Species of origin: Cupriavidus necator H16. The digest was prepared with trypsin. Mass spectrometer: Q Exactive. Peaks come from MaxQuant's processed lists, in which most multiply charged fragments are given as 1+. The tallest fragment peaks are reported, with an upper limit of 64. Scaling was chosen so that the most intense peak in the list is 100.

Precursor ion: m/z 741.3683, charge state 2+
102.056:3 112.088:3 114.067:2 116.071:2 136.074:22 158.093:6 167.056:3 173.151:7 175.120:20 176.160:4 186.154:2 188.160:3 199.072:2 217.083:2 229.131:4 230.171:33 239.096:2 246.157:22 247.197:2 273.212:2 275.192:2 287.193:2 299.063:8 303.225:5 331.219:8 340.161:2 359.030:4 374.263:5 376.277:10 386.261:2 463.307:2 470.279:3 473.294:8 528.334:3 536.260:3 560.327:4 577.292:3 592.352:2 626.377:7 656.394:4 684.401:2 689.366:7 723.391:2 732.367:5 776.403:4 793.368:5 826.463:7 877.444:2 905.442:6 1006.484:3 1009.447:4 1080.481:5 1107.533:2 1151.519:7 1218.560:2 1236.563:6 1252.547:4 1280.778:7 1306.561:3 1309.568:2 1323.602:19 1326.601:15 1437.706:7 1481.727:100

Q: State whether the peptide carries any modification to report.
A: Yes, this peptide has a TMT 6/10/11-plex tag on the N-terminus and deamidation on Q5.

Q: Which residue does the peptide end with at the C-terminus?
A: R = arginine.

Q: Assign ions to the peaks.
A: Imm-E at 102.06 | Imm-R-NH3 at 112.09 | y1-NH3 at 158.09 | y1 at 175.12 | y2-NH3 at 229.13 | intact tag at 230.17 | y2 at 246.16 | a1 at 303.23 | b1 at 331.22 | a2 at 374.26 | b3 at 473.29 | b4 at 560.33 | y5 at 577.29 | b5 at 689.37 | p-H2O++ at 732.37 | b6 at 776.40 | y7 at 793.37 | a7 at 877.44 | b7 at 905.44 | b8 at 1006.48 | y9 at 1009.45 | y10 at 1080.48 | b9 at 1107.53 | y11 at 1151.52 | b10-H2O at 1218.56 | b10 at 1236.56 | p at 1481.73

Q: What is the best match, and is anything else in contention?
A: [+229.1629]-TAASQ[+0.9840]SETTEAR
P(correct): 99%